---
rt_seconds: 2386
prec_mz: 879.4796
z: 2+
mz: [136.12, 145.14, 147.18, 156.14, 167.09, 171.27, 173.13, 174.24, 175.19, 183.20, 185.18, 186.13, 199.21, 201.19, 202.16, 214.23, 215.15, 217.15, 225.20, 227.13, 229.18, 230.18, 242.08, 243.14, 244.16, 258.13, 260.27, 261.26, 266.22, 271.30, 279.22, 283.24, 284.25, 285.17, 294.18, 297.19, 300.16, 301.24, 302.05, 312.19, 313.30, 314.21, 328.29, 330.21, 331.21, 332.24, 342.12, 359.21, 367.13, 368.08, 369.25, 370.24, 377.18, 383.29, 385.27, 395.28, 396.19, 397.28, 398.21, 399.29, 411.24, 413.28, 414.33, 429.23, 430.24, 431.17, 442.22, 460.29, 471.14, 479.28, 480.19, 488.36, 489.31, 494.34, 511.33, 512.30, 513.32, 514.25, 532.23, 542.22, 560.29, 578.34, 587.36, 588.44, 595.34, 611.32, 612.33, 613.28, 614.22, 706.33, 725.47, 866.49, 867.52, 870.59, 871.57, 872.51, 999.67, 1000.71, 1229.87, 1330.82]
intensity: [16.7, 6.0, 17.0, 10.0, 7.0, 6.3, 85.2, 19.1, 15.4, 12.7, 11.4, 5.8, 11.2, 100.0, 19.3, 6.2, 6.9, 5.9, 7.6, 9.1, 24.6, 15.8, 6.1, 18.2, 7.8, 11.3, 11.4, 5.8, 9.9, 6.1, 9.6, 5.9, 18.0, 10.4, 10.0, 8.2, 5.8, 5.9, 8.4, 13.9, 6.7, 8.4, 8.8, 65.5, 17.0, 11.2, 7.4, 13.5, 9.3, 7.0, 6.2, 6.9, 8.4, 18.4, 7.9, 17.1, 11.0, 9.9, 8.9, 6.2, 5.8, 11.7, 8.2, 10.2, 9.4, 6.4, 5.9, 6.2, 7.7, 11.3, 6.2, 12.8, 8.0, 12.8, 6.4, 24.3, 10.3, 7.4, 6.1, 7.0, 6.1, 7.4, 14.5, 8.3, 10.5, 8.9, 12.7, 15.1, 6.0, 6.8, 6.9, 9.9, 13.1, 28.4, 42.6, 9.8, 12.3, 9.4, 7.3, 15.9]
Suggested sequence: SLEVTTQEPSVVEVLK (confident, 99%)
Formula: C77H132N18O28 | Matched intensity: 36% | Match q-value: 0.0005 | Residues whose order the peaks leave open: S1-L2, T5-Q7, P9-V11
Explained peaks: y1 at 147.18, a2 at 173.13, b2-H2O at 183.20, b2 at 201.19, y2 at 260.27, b3-H2O at 312.19, b3 at 330.21, y3 at 359.21, b4-H2O at 411.24, b4 at 429.23, y4 at 488.36, b5-H2O at 512.30, b5-H2O isotope at 513.32, y5 at 587.36, b6-H2O at 613.28, b6-H2O isotope at 614.22, y8 at 870.59, y9 at 999.67, y9 isotope at 1000.71

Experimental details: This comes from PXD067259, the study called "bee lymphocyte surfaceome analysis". Sample from Apis mellifera. For digestion, trypsin was used. MS instrument: Orbitrap Exploris 240 | fragmentation: HCD. Low-resolution MS/MS; allow 0.5 m/z on fragment masses.